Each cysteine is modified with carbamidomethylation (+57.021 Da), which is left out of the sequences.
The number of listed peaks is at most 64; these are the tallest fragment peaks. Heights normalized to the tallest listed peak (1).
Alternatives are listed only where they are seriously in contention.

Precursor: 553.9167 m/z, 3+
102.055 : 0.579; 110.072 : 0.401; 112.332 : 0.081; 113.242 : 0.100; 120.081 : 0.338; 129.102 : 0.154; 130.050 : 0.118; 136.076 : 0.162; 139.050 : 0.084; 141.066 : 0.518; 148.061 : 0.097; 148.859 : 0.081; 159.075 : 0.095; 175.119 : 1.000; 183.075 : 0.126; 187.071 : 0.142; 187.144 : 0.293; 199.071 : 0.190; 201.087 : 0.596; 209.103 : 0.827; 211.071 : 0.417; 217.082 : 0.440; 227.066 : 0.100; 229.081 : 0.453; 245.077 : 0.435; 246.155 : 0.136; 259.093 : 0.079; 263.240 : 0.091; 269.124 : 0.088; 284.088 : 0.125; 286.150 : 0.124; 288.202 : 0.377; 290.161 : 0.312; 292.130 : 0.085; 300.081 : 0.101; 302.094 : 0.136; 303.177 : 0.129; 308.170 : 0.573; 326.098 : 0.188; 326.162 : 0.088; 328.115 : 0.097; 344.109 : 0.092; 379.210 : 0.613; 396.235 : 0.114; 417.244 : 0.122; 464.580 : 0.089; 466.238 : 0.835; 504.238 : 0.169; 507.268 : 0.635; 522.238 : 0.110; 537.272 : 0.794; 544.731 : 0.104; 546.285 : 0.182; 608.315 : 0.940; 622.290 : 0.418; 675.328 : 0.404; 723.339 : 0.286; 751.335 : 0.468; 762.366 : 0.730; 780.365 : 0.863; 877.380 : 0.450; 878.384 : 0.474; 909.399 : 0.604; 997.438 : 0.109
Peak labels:
175.119,y1
303.177,y2
466.238,y3
537.272,y4
608.315,y5
723.339,y6
780.365,y7
909.399,y8
209.103,b2
308.170,b3
379.210,b4
507.268,b5
622.290,b6
751.335,b7
286.150,y2-NH3
290.161,b3-H2O
159.075,int(EG-CO)
187.071,int(EG)
217.082,int(N(deam)E-CO)
227.066,int(N(deam)E-H2O)
245.077,int(N(deam)E)
259.093,int(EE)
292.130,int(YQ)
102.055,imm E
110.072,imm H
136.076,imm Y
Candidates:
* HAVAQN(deam)EEGDAAYQR [fairly high, 95%]
PTMs: deamidation on N6; Calculated mass: 1658.7285 Da; Matched intensity: 59%; Backbone bonds with an ion: 13 of 14; Organism: Homo sapiens; Neutral mass: 1658.728 Da; Residues the ladder does not order: H1-A2

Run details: The sample was taken from Homo sapiens. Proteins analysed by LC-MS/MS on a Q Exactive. The sample: method: Q Exactive, LC-MS/MS. The data were collected using HCD fragmentation.